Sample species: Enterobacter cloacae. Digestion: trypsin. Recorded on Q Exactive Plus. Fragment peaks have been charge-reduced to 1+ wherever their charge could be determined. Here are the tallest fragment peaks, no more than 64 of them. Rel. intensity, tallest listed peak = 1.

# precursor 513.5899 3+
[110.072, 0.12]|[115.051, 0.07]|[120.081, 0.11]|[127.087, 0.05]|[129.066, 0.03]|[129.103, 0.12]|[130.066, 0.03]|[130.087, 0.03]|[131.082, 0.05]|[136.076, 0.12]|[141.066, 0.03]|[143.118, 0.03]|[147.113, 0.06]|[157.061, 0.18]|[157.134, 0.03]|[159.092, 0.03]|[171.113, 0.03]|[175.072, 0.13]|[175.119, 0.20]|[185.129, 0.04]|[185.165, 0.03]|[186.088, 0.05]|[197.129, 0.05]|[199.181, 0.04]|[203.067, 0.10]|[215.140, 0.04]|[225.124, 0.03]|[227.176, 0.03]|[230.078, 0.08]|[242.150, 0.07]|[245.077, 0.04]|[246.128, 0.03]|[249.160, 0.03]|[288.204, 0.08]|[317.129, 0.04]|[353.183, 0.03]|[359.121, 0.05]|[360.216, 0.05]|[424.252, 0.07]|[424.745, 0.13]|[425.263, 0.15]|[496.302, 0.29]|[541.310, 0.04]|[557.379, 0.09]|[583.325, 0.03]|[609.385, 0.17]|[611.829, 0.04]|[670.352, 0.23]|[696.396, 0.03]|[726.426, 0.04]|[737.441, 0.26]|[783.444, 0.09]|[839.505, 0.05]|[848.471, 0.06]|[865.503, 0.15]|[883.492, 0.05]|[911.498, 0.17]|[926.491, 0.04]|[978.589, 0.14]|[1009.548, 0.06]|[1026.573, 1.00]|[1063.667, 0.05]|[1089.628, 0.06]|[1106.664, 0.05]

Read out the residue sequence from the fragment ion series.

Precursor m/z 513.5899, charge 3+, neutral mass 1537.748 Da.

y series, read from the C-terminus, starting from water plus a proton (19.018):
y1 175.119: +156.101 = R
y2 288.204: +113.085 = L/I
y3 425.263: +137.059 = H
y4 496.302: +71.039 = A
y5 609.385: +113.083 = L/I
y6 737.441: +128.056 = Q
y7 865.503: +128.062 = Q
y8 978.589: +113.086 = L/I
Difference between MH+ and the last y ion: 560.17 = a gap, not read here

Sequence with mass gaps: (560.17 Da)LQQLAHLR. L stands for leucine or isoleucine, which have the same mass.

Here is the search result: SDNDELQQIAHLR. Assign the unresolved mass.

560.17: SDNDE, 560.171 by calculation
The peptide's calculated mass is 1537.748 Da.

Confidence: 99%
Annotation:
- 110.072: H immonium
- 175.072: a2
- 175.119: y1
- 203.067: b2
- 288.204: y2
- 359.121: NDE internal
- 424.745: y7-17^2+
- 425.263: y3
- 496.302: y4
- 609.385: y5
- 611.829: y10^2+
- 737.441: y6
- 848.471: y7-17
- 865.503: y7
- 978.589: y8
- 1089.628: y9-18